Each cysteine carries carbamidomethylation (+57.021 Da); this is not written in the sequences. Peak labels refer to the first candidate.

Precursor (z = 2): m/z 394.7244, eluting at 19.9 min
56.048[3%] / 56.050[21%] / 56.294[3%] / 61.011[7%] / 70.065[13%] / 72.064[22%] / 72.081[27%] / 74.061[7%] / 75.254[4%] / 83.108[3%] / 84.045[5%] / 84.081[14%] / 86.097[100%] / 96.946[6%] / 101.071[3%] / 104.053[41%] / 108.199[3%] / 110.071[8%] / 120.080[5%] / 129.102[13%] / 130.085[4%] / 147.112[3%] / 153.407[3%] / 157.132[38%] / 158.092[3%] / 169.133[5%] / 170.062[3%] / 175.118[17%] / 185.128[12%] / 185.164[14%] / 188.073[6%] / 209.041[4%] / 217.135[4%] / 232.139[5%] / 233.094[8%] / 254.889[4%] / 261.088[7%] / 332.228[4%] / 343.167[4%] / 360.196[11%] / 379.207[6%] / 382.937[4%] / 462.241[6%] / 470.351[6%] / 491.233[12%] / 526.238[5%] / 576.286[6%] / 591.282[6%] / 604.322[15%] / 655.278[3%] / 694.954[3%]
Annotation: 84.045: Q-NH3 immonium, 86.097: L/I immonium, 101.071: Q immonium, 104.053: M immonium, 157.132: a2, 158.092: y1-NH3, 175.118: y1, 185.128: b2, 232.139: y2, 343.167: y3-NH3, 360.196: y3, 491.233: y4, 604.322: y5
Top candidate: IALMQGR
How sure: very likely
Runners-up: AIIMGQR - long shot
More than one sequence is compatible with the scan.
PTMs: none
Calculated mass: 787.4374 Da
Mass error: -4.0 ppm
Matched intensity: 49%
Bonds covered: 5 of 6
Source protein: Putative 4-hydroxyphenylpyruvate dioxygenase (NITMOv2_0064, A0A0K2G6B6)
Protein positions: 58-64
Observed mass: 787.434 Da
Order not fixed by the main ion series: I1-A2

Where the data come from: Species of origin: Nitrospira moscoviensis. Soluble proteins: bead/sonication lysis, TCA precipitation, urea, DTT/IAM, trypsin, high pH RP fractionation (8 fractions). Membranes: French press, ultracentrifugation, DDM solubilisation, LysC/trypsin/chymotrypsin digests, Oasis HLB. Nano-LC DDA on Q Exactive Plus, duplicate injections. Experimental condition: run type: fraction series; strain: M-1; genome: NZ_CP011801.1; material: cells; medium: NOB mineral salts medium with nitrite; setting: membrane bioreactor, steady state; extract: soluble protein fraction, high pH reversed-phase fractionated; fraction: high pH fraction 4. Digestion enzyme: trypsin.